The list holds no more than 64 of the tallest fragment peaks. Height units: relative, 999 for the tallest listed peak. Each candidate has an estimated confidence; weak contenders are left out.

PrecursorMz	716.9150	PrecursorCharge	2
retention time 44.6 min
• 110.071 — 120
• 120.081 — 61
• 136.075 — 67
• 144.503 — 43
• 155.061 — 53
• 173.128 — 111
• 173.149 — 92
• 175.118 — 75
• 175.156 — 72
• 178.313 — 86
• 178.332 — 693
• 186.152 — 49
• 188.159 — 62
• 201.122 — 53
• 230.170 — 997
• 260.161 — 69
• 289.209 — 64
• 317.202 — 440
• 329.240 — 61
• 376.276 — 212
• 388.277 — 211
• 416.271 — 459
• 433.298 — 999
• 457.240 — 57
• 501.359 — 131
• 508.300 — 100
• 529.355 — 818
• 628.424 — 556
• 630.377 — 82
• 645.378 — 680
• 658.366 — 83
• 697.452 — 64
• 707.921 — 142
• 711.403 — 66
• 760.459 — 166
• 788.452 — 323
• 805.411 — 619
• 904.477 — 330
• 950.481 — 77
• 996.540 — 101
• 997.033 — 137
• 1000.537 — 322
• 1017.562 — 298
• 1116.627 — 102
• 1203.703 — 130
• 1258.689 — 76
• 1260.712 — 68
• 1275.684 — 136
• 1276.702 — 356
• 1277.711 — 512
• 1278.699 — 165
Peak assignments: 230.170 is whole tag, 289.209 is a1, 317.202 is b1, 376.276 is y1, 388.277 is a2, 416.271 is b2, 433.298 is y2, 501.359 is a3, 529.355 is b3, 628.424 is b4, 645.378 is y4, 760.459 is a5, 788.452 is b5, 805.411 is y5, 904.477 is y6, 1000.537 is b7, 1017.562 is y7, 1116.627 is y8
First choice: (+229.16)-SVLVC(+57.02)PDGK(+229.16), 0.99
Calculated monoisotopic mass: 1431.8161 Da
Intensity explained: 65%
Backbone bonds with an ion: 7 of 8
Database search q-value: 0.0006

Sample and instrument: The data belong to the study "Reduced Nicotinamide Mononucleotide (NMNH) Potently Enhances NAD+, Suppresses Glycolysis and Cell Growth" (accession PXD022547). Sample origin: Homo sapiens. The sample: material: cultured cells. Proteins were cut into peptides with trypsin. The peptide ions were fragmented by HCD; the mass spectrometer was Orbitrap Fusion Lumos.